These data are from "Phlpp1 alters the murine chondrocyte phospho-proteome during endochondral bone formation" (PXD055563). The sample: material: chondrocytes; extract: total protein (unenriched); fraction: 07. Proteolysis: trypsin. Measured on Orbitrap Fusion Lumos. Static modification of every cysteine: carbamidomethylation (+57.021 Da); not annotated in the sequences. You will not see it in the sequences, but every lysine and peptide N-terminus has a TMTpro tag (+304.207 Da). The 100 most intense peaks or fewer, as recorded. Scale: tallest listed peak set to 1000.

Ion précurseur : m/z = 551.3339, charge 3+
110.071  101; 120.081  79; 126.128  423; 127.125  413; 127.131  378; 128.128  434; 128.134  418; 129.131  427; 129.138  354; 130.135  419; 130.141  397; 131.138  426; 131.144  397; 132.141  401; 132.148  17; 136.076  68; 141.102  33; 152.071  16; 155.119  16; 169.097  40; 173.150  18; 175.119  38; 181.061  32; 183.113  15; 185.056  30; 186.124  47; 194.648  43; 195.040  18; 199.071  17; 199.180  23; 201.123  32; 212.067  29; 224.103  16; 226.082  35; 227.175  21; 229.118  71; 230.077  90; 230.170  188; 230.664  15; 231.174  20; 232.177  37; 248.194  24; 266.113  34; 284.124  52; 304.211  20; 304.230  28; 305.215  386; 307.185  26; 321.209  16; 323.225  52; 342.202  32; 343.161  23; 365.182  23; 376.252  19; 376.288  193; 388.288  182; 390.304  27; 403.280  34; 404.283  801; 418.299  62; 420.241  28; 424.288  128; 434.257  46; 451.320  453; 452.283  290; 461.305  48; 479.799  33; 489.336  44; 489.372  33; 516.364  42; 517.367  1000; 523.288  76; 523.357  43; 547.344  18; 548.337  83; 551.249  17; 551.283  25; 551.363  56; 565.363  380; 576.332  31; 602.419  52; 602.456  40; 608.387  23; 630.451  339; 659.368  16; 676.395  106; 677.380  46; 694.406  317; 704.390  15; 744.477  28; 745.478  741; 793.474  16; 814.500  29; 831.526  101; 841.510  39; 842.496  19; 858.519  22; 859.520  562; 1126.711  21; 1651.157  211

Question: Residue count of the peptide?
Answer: 9 residues in total.

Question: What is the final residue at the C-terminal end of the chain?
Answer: Lysine, symbol K.

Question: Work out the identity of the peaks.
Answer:
ion	m/z
b2	517.37
b1	404.28
b4	745.48
b5	859.52
y1	451.32
reporter ion	128.13
reporter ion	129.13
reporter ion	131.14
reporter ion	126.13
reporter ion	130.14
reporter ion	128.13
reporter ion	127.13
reporter ion	132.14
reporter ion	131.14
reporter ion	130.14
whole tag	305.22
y2	565.36
reporter ion	127.13
reporter ion	129.14
b3	630.45
y3	694.41
a1	376.29
y3-H2O	676.40
a5	831.53
internal-DN	230.08
y2-NH3	548.34
internal-LD	229.12
y3-NH3	677.38
a3	602.46
b5-H2O	841.51
a2	489.37
internal-LLD	342.20
internal-LD-CO	201.12
internal-LL-CO	199.18
internal-LDN	343.16
internal-LL	227.18
b5-NH3	842.50
reporter ion	132.15
y4	793.47

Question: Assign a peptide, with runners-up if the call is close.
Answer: VLLDNVENK
Confidence: 99%

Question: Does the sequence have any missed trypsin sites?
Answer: Zero missed sites.

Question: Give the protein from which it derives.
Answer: Ubiquitin carboxyl-terminal hydrolase 7 (Usp7, Q6A4J8), residues 303 to 311.

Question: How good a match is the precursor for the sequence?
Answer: m/z calculated: 551.3340. Resulting error: -0.2 ppm.

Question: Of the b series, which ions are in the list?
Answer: b1, b2, b3, b4 and b5.